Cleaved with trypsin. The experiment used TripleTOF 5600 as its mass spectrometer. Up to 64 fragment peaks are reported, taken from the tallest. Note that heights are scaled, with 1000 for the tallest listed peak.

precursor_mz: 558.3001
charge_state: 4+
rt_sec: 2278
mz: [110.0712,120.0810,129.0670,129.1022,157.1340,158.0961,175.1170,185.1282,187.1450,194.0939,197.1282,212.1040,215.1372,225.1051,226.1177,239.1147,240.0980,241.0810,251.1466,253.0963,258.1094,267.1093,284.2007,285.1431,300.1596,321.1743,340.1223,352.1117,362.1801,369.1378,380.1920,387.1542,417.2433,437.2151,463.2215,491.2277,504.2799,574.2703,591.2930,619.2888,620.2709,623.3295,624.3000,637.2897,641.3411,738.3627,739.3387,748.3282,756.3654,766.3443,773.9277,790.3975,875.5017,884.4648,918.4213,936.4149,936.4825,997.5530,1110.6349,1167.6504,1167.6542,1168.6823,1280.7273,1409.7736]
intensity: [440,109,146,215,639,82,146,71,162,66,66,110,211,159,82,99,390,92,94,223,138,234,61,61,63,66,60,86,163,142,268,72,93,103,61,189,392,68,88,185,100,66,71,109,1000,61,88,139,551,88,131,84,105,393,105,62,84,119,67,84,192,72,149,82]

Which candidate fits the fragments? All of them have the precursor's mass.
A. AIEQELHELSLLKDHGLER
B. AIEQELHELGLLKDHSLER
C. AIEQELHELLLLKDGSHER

AIEQELHELGLLKDHSLER, listed as B.

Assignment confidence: very strong, 99%
Peak identities: 110.07 is H immonium, 157.13 is a2, 175.12 is y1, 185.13 is b2, 239.11 is internal HE-CO, 240.10 is internal EQ-H2O, 253.10 is internal DH, 258.11 is internal EQ, 267.11 is internal HE, 321.17 is y5(2+), 380.19 is internal ELH, 387.15 is internal EQE, 417.24 is y3, 437.22 is internal HELG, 504.28 is y4, 623.33 is y5-H2O, 624.30 is y5-NH3, 641.34 is y5, 738.36 is y6-H2O, 739.34 is y6-NH3, 756.37 is y6, 773.93 is y13(2+), 884.46 is y7, 997.55 is y8, 1110.63 is y9, 1167.65 is y10, 1280.73 is y11, 1409.77 is y12